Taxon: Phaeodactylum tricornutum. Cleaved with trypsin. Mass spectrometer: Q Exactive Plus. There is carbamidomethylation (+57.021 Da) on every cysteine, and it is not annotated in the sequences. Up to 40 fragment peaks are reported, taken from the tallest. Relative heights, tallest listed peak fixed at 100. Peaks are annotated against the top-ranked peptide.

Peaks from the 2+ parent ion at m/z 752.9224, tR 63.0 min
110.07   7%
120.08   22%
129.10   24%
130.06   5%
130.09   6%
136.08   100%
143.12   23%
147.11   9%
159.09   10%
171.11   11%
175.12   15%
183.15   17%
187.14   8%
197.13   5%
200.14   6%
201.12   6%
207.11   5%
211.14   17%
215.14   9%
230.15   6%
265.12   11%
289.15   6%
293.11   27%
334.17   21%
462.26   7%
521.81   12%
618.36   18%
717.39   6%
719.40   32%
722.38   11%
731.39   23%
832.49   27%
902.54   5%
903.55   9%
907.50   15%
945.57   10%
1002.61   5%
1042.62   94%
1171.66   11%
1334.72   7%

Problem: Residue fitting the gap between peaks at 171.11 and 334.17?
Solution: The gap amounts to 163.06; the matching residue is tyrosine (Y) at residue mass 163.06.

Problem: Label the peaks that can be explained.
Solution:
ion	m/z
y1+	175.12
y4+	462.26
y6+	618.36
y7+	719.40
y8+	832.49
y9+	945.57
y10+	1042.62
y10++	521.81
y11+	1171.66
y12+	1334.72
b2+	171.11
b3+	334.17
a2+	143.12
int(PL-CO)	183.15
int(LT-CO)	187.14
int(LT-H2O)	197.13
int(SL)	201.12
int(PL)	211.14
int(LT)	215.14
int(YE-CO)	265.12
int(YE)	293.11
imm Y	136.08

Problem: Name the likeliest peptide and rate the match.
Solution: {"GIYEPLLTGVSLSR": "99%"}

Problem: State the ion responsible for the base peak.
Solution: The annotation at m/z 136.08 is imm Y, which stands for the immonium ion of tyrosine.

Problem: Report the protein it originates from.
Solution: serine C-palmitoyltransferase (PHATR_41807, B5Y5K0), residues 110 to 123.

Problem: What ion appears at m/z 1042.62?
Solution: The peak at m/z 1042.62 belongs to y10+, i.e. the last 10 residues (PLLTGVSLSR), charge 1+.

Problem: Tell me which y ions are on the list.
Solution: y1, y4, y6, y7, y8, y9, y10, y11 and y12.